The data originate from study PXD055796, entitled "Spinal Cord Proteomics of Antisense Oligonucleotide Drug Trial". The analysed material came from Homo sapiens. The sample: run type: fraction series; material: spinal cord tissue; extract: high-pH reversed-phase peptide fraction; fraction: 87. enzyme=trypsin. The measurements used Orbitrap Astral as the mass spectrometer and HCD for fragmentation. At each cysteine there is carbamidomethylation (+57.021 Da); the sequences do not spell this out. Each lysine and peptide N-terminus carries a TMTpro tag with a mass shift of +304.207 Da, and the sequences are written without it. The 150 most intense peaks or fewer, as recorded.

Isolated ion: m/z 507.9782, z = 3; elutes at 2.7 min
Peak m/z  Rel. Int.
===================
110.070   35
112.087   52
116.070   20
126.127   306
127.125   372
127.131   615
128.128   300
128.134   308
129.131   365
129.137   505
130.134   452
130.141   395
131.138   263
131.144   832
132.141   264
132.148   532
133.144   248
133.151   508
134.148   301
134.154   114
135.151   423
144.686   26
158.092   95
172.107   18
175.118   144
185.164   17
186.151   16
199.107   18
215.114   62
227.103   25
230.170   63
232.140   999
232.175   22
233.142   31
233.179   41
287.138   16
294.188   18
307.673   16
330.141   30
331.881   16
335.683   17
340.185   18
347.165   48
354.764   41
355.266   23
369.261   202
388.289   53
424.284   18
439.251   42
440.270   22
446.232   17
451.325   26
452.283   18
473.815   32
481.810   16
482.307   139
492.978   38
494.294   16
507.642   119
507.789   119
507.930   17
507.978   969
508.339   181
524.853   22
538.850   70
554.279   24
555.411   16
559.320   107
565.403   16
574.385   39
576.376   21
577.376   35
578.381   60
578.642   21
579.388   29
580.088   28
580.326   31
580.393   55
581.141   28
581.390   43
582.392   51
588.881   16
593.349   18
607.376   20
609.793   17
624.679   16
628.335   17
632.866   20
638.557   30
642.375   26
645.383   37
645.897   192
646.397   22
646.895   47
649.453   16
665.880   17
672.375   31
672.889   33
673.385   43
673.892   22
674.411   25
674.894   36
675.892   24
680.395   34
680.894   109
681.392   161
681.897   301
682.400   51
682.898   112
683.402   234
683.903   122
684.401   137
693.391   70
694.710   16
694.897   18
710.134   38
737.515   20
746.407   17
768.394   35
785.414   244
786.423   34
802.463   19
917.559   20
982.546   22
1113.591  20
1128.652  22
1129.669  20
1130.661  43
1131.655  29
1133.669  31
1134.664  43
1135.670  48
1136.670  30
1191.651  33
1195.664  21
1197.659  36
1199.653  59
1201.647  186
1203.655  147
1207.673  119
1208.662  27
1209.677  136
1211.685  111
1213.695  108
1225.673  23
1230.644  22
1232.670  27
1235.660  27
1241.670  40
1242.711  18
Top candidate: KPELVN[+0.9840]GR
Certainty: near certain, 99%
Formula: C55[13C]14H118N14[15N]4O19
Intensity explained: 68%
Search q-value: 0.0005
Measured neutral mass: 1520.913 Da
Stretches of unproven order: P2-E3
Ion assignments:
y2: 232.140
p^3+: 507.978
reporter ion: 131.144
reporter ion: 127.131
reporter ion: 132.148
reporter ion: 133.151
reporter ion: 129.137
reporter ion: 130.134
reporter ion: 135.151
reporter ion: 130.141
reporter ion: 127.125
reporter ion: 129.131
reporter ion: 128.134
reporter ion: 126.127
reporter ion: 134.148
reporter ion: 128.128
reporter ion: 132.141
reporter ion: 131.138
reporter ion: 133.144
y7: 785.414
b1^2+: 369.261
b6^2+: 645.897
y1: 175.118
b3^2+: 482.307
reporter ion: 134.154
y5: 559.320
y1-NH3: 158.092
b4^2+: 538.850
y2-NH3: 215.114
imm(R-NH3): 112.087
y3: 347.165
int PELV: 439.251
y7-NH3: 768.394
y7 13C: 786.423
y2 13C: 233.142
y3-NH3: 330.141
b7^2+: 674.411
int PELVN[+0.9840]: 554.279
b6^2+ 13C: 646.397
b1: 737.515
int PEL: 340.185
y6-H2O^2+: 335.683
y4: 446.232